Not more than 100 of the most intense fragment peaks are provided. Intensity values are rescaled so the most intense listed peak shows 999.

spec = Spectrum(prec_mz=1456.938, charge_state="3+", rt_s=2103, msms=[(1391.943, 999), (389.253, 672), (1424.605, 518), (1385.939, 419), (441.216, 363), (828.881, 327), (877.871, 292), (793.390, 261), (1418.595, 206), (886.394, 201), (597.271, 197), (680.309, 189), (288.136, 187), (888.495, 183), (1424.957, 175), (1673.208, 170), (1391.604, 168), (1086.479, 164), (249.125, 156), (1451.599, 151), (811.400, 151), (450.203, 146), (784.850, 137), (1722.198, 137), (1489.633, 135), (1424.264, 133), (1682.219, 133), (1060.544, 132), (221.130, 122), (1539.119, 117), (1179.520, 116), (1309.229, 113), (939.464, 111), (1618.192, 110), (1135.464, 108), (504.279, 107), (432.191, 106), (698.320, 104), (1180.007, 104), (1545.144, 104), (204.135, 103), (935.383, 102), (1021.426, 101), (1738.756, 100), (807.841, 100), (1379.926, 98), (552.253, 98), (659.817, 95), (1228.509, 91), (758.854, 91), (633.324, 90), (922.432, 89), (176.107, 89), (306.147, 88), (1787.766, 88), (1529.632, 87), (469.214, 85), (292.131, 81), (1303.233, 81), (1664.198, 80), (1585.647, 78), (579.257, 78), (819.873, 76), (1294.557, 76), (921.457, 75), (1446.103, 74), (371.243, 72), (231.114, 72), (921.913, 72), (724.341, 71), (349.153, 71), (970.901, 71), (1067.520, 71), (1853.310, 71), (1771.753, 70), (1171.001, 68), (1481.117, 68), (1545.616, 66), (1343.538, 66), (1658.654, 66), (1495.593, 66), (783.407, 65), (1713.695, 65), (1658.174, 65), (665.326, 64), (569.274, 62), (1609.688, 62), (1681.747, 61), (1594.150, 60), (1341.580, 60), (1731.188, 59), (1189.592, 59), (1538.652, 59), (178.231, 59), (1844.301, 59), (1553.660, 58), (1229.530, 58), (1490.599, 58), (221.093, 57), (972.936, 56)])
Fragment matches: 204.135 [y2], 221.130 [a2], 231.114 [b2-H2O], 249.125 [b2], 288.136 [b3-H2O], 306.147 [b3], 349.153 [int. GYQ], 371.243 [y4-H2O], 389.253 [y4], 441.216 [a4], 450.203 [int. TGYQ], 469.214 [b4], 504.279 [y5], 569.274 [a5], 579.257 [b5-H2O], 597.271 [b5], 633.324 [y6], 659.817 [y12²⁺], 680.309 [b6-H2O], 698.320 [b6], 724.341 [y13²⁺], 758.854 [y14-H3PO4²⁺], 783.407 [a7], 793.390 [b7-H2O], 807.841 [y14²⁺], 811.400 [b7], 877.871 [y16-H3PO4²⁺], 888.495 [y8], 921.457 [b8-H2O], 922.432 [b8-NH3], 935.383 [y17-H3PO4²⁺], 939.464 [b8], 970.901 [y18-H3PO4²⁺], 1021.426 [y19-H3PO4²⁺], 1060.544 [y10], 1067.520 [b9], 1135.464 [y22-H3PO4²⁺], 1189.592 [y11], 1228.509 [y24-H3PO4²⁺], 1343.538 [y26-H3PO4²⁺], 1424.264 [prec-H3PO4³⁺], 1424.605 [prec-H3PO4³⁺ 13C], 1451.599 [y28-H3PO4²⁺]
Putative peptide: FTGYQTIQQQSSSETEGEGGNTADAS[+79.9663]S[+79.9663]EEEGDRVEDGKGK
Certainty: 0.99
Lower-ranked matches: n/a
Formula: C169H264N50O82P2; Matched intensity: 48%; Cleavages seen: 18 of 39; Taxon: Mus musculus; Neutral mass: 4367.792 Da; Order not fixed by the main ion series: F1-T2, Q10-S26, G31-D32, R33-V34, G37-K38, G39-K40

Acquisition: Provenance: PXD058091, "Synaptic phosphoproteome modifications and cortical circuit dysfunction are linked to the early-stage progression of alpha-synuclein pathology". The biological material was derived from Mus musculus. Proteolytic enzyme: trypsin. The peptide ions were fragmented by HCD; the mass spectrometer was Orbitrap Fusion Lumos.